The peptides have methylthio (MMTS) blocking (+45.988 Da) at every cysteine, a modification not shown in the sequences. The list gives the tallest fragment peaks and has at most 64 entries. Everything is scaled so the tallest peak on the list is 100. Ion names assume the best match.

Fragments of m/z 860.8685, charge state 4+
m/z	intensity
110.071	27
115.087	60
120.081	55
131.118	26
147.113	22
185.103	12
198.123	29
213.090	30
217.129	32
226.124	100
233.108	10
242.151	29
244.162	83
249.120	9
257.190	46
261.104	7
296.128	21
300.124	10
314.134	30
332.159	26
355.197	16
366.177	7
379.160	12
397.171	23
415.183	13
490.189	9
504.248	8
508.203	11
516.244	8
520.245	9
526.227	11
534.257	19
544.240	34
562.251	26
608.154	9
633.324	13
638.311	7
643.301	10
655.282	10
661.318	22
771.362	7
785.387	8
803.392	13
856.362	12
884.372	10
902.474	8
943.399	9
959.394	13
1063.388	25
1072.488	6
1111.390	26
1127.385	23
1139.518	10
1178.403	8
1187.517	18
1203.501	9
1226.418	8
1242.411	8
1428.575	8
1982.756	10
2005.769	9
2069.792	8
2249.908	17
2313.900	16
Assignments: 110.07 imm H | 120.08 imm F | 147.11 y1 | 242.15 b2 | 244.16 y2 | 314.13 int(PDT) | 332.16 int(PFS) | 355.20 y3-H2O | 366.18 int(HLD) | 415.18 int(PDTT) | 504.25 y4 | 544.24 int(PFSPD) | 562.25 int(PDTTF) | 638.31 b6-H2O | 661.32 int(PDTTFV) | 785.39 b7-H2O | 803.39 b7 | 856.36 precursor-H2O 4+ | 1063.39 y9-CH4SO | 1127.39 y9 | 1242.41 y10 | 1982.76 y16 | 2005.77 y17-CH4SO | 2069.79 y17 | 2249.91 y19-CH4SO | 2313.90 y19
First choice: IQPDTTFVPQPFSPDMFHLDPDM[+15.9949]CDMEPK
Certainty: 35%
Alternatives: IQPDTTFVPQPFSPDM[+15.9949]FHLDPDMCDMEPK (confidence 30%); IQPDTTFVPQPFSPDMFHLDPDMCDM[+15.9949]EPK (confidence 15%)
Precursor neutral mass: 3439.445 Da

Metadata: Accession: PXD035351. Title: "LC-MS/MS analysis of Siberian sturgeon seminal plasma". Sample from Acipenser baerii. Recorded for this sample: material: seminal plasma; treatment: LH-RH injection. The proteins had been digested by trypsin. Instrument: Orbitrap Exploris 480.